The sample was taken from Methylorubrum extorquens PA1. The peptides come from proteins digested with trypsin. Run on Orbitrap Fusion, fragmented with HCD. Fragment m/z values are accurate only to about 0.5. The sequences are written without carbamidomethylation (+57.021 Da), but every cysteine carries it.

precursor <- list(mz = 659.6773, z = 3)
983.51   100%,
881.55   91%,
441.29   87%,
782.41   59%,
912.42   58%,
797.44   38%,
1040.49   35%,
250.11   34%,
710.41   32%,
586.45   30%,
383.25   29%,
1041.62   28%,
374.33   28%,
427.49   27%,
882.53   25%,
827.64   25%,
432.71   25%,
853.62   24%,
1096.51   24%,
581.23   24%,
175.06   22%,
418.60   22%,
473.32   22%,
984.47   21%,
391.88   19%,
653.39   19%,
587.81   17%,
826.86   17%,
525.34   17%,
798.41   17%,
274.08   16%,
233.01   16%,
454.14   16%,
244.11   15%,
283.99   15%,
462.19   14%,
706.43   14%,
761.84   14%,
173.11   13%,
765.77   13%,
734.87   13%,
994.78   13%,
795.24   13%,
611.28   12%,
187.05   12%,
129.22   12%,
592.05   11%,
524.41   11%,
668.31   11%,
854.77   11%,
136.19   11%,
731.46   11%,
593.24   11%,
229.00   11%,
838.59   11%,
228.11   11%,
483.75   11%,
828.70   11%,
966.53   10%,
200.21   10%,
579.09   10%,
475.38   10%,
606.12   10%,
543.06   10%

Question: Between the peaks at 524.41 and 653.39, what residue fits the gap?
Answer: That is a gap of 128.98, so it matches glutamate (E) (residue mass 129.04).

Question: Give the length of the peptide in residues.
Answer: Length: 18 residues.

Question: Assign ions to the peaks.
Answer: 175.06 y1, 274.08 y2, 524.41 y4, 653.39 y5, 710.41 y6, 797.44 y7, 912.42 y8, 983.51 y9, 1096.51 y10, 782.41 b7, 391.88 b7^2, 881.55 b8, 441.29 b8^2, 136.19 imm. Y, 798.41 y7 iso1, 882.53 b8 iso1, 984.47 y9 iso1

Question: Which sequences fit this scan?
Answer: LRVQNGNVIADSGESYVR (0.99)